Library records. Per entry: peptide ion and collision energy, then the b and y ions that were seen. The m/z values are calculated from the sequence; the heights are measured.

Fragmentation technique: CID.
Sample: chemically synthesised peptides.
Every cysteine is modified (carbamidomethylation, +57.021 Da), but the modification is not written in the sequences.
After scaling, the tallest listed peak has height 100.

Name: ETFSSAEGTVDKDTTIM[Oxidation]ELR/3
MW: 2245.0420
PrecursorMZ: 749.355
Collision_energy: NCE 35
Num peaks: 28
288.203 7 y2
339.186 7 y5^2
389.710 13 y6^2
417.246 13 y3
440.234 7 y7^2
465.198 3 b4
561.795 13 y9^2
564.281 63 y4
619.308 27 y10^2
623.267 3 b6
668.842 30 y11^2
677.365 53 y5
684.302 10 b13^2
719.366 17 y12^2
734.826 30 b14^2
778.413 50 y6
785.349 7 b15^2
812.398 83 y14^2
847.917 100 y15^2
879.460 20 y7
891.433 100 y16^2
915.409 3 b17^2
934.949 90 y17^2
979.930 10 b18^2
994.487 17 y8
1008.483 100 y18^2
1009.447 37 b10
1036.472 3 b19^2

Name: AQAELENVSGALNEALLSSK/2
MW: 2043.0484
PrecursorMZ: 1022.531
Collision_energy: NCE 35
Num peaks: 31
321.177 6 y3
434.261 8 y4
513.267 3 b5
547.345 5 y5
618.382 6 y6
642.309 5 b6
747.425 5 y7
756.352 3 b7
822.944 2 y16^2
855.421 30 b8
861.468 22 y8
887.465 1 y17^2
922.984 5 y18^2
942.453 11 b9
974.552 22 y9
999.474 4 b10
1045.589 11 y10
1070.511 9 b11
1102.610 36 y11
1183.595 9 b12
1189.642 100 y12
1288.711 13 y13
1297.638 2 b13
1402.754 18 y14
1426.681 3 b14
1497.718 4 b15
1531.796 10 y15
1610.802 7 b16
1644.880 5 y16
1723.886 9 b17
1810.918 3 b18

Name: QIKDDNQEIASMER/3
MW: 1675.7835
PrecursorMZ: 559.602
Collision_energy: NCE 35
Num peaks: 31
175.119 3 y1
218.105 1 y3^2
242.150 2 b2
243.140 3 b4^2
297.139 3 y5^2
304.162 10 y2
353.681 8 y6^2
357.674 7 b6^2
418.203 2 y7^2
421.704 7 b7^2
435.202 12 y3
482.232 6 y8^2
485.272 4 b4
486.225 37 b8^2
522.234 58 y4
539.253 9 y9^2
542.767 75 b9^2
578.286 25 b10^2
593.271 100 y5
596.767 7 y10^2
600.299 1 b5
621.802 8 b11^2
654.280 2 y11^2
687.322 5 b12^2
706.355 47 y6
714.342 6 b6
718.328 9 y12^2
751.843 4 b13^2
835.398 15 y7
842.400 3 b7
971.443 11 b8

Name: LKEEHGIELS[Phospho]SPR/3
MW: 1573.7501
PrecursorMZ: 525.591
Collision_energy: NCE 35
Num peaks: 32
175.119 9 y1
180.106 1 y3^2
242.186 9 b2
250.639 4 b4^2
263.605 4 y4^2
272.172 100 y2
319.169 5 b5^2
320.147 1 y5^2
347.680 9 b6^2
359.204 3 y3
371.229 4 b3
384.668 3 y6^2
404.222 35 b7^2
441.210 5 y7^2
468.743 50 b8^2
469.721 9 y8^2
500.271 5 b4
538.250 10 y9^2
602.772 5 y10^2
608.784 4 b10^2
637.330 15 b5
639.286 20 y5
652.300 11 b11^2
667.293 32 y11^2
694.352 9 b6
700.826 2 b12^2
731.340 18 y12^2
768.329 22 y6
807.436 11 b7
881.413 2 y7
936.479 10 b8
938.434 3 y8

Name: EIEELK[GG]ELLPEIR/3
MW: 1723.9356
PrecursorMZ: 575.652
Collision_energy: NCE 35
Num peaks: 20
243.134 2 b2
257.653 14 y4^2
288.203 3 y2
314.195 4 y5^2
372.177 2 b3
417.246 2 y3
501.219 1 b4
514.298 100 y4
549.787 3 b8^2
556.327 4 y8^2
606.330 10 b9^2
612.869 3 y9^2
614.303 5 b5
627.382 14 y5
677.390 2 y10^2
740.466 3 y6
741.912 6 y11^2
856.441 2 b6
869.509 1 y7
1098.568 2 b8

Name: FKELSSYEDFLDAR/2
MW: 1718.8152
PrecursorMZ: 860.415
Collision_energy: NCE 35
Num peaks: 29
246.156 19 y2
276.171 16 b2
361.183 7 y3
405.213 23 b3
474.267 11 y4
518.297 24 b4
601.770 2 y10^2
605.329 21 b5
621.336 66 y5
623.785 4 b10^2
658.312 3 y11^2
692.361 14 b6
722.833 3 y12^2
736.362 29 y6
737.840 4 b12^2
773.359 3 b13^2
786.881 18 y13^2
865.405 4 y7
984.467 18 b8
1028.468 53 y8
1099.494 44 b9
1115.500 74 y9
1202.532 100 y10
1246.563 7 b10
1315.616 57 y11
1359.647 13 b11
1444.659 65 y12
1474.674 75 b12
1545.711 4 b13

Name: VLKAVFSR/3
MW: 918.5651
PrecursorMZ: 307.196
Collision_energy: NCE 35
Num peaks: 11
175.119 1 y1
205.113 15 y3^2
213.160 7 b2
256.184 10 b5^2
262.151 17 y2
329.718 4 b6^2
354.214 39 y6^2
409.219 22 y3
410.756 100 y7^2
511.360 6 b5
579.325 3 y5

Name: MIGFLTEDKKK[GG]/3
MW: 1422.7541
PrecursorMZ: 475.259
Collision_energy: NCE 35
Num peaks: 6
245.132 6 b2
431.735 1 y6^2
488.277 2 y7^2
562.306 2 b5
590.322 100 y9^2
646.864 28 y10^2

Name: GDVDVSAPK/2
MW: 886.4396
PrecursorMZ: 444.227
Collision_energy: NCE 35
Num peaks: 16
147.113 1 y1
173.056 13 b2
244.166 41 y2
272.124 25 b3
315.203 25 y3
358.203 63 y7^2
387.151 15 b4
402.235 46 y4
415.716 3 y8^2
486.219 29 b5
501.303 33 y5
573.251 19 b6
616.330 100 y6
644.289 23 b7
715.398 50 y7
741.341 2 b8

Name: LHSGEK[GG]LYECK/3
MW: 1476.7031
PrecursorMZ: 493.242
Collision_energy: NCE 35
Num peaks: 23
147.113 1 y1
251.150 30 b2
300.128 3 y4^2
307.143 20 y2
338.182 4 b3
356.670 14 y5^2
383.696 23 b6^2
395.204 1 b4
436.186 21 y3
440.238 46 b7^2
477.739 11 y6^2
521.769 15 b8^2
524.246 18 b5
542.261 3 y7^2
570.771 5 y8^2
586.291 20 b9^2
599.249 100 y4
614.287 48 y9^2
666.306 5 b10^2
682.817 21 y10^2
712.333 36 y5
766.384 6 b6
879.468 2 b7

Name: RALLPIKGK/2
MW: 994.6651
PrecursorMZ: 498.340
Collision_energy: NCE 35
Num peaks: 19
147.113 3 y1
204.134 37 y2
228.146 1 b2
276.187 3 b5^2
332.229 16 y3
332.729 2 b6^2
341.230 4 b3
396.776 4 b7^2
425.287 35 b8^2
445.313 2 y4
454.314 41 b4
542.366 16 y5
551.366 4 b5
655.450 3 y6
664.450 94 b6
768.534 2 y7
792.545 100 b7
839.571 5 y8
849.567 14 b8

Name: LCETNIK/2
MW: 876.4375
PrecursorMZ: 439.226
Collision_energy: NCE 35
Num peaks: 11
147.113 2 y1
260.197 2 y2
274.122 30 b2
374.240 4 y3
382.684 17 y6^2
403.165 5 b3
475.287 12 y4
604.330 100 y5
618.255 2 b5
731.339 2 b6
764.361 26 y6

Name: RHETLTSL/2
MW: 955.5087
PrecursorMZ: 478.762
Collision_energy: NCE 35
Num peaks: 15
219.134 66 y2
262.632 3 b4^2
294.167 16 b2
319.174 13 b5^2
320.182 31 y3
369.698 48 b6^2
413.214 95 b7^2
423.210 26 b3
433.266 6 y4
524.258 19 b4
534.313 6 y5
637.342 92 b5
663.356 8 y6
738.389 100 b6
825.421 19 b7

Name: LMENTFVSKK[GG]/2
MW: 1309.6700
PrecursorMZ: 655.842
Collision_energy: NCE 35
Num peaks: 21
245.132 14 b2
261.156 29 y1
374.174 9 b3
389.251 21 y2
412.237 1 y6^2
476.283 100 y3
488.217 8 b4
525.768 9 b9^2
533.780 22 y8^2
575.351 77 y4
589.265 18 b5
599.300 37 y9^2
722.420 70 y5
736.333 12 b6
823.467 28 y6
835.402 16 b7
922.434 4 b8
937.510 33 y7
1050.529 14 b9
1066.553 41 y8
1197.593 1 y9